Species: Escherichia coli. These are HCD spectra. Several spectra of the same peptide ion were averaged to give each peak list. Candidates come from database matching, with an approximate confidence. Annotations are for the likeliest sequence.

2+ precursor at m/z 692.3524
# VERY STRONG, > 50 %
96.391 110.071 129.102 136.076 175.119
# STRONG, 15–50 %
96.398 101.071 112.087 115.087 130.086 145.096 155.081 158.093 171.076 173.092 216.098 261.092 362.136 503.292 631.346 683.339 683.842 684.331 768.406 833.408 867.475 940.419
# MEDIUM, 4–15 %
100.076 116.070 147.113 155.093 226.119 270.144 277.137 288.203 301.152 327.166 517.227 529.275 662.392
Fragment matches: 175.12 (y1); 110.07 (immonium H); 683.84 (precursor-17^2+); 683.34 (precursor-18^2+); 768.41 (y7); 503.29 (y5); 101.07 (immonium Q); 631.35 (y6); 112.09 (immonium R-17); 867.48 (y8); 158.09 (y1-17); 517.23 (b5); 301.15 (b3)
Interpretation: KGDTDVHQSALGR
P(correct): 99%
PTMs: none
Formula: C56H94N20O21
Matched intensity: 41%
Source protein: RecBCD enzyme subunit RecB (recB, P08394)
Location: 828-840
Species: Escherichia coli
Order not shown by the fragments: K1-D3, T4-D5, S9-G12